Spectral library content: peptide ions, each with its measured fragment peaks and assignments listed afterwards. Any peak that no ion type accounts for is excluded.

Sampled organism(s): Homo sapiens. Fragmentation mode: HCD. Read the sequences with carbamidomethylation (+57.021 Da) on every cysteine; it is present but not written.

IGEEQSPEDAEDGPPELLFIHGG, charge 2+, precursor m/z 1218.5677
110.07	16	imm. H
171.11	10	b2
187.07	15	internal GE
227.10	11	internal PE
240.10	11	internal EQ-18
258.11	21	internal EQ
259.09	12	internal EE
270.12	87	y3
298.10	11	internal GEE-18
300.15	15	b3
316.11	26	internal GEE
383.20	21	y4
429.20	17	b4
444.17	21	internal GEEQ
530.28	26	y5
557.26	22	b5
643.35	18	y6
644.28	27	b6
756.44	19	y7
885.48	16	y8
896.92	18	y17^2
985.41	17	b9
1079.60	86	y10
1136.61	92	y11
1251.63	16	y12
1300.51	26	b12
1451.72	54	y14
1566.75	17	y15
1792.85	100	y17
1879.89	21	y18
Certainty: high, 99%